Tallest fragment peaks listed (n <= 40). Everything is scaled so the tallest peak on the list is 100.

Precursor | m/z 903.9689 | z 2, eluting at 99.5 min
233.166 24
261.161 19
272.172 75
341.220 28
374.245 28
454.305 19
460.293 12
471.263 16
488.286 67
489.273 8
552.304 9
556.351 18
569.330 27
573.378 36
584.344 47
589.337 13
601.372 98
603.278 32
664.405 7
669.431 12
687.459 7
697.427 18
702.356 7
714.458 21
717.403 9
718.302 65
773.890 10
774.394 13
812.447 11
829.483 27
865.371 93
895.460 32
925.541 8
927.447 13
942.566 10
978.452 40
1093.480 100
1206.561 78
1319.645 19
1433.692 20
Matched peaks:
- 233.166: a2
- 261.161: b2
- 272.172: y2
- 341.220: internal ILN
- 374.245: b3
- 454.305: internal ILNL
- 460.293: a4
- 471.263: b4-NH3
- 488.286: b4
- 489.273: internal LDLF
- 573.378: a5
- 584.344: b5-NH3
- 601.372: b5
- 603.278: y5
- 697.427: b6-NH3
- 714.458: b6
- 718.302: y6
- 773.890: y13++
- 774.394: y13++ isotope
- 812.447: b7-NH3
- 829.483: b7
- 865.371: y7
- 895.460: precursor-NH3++
- 925.541: b8-NH3
- 942.566: b8
- 978.452: y8
- 1093.480: y9
- 1206.561: y10
- 1319.645: y11
- 1433.692: y12
Interpretation: FILNLLDLFDSEDPR - 0.99
Elemental formula: C83H127N19O26
Theoretical neutral mass: 1805.9200 Da
Mass error: +1.8 ppm
Cleavages seen: 10 of 14
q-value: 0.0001
Measured neutral mass: 1805.923 Da

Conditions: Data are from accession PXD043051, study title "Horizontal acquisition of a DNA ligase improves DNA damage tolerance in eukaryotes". This one is from Adineta vaga. The sample: material: whole animal soluble protein extract. Protease: trypsin. Acquired on timsTOF Pro.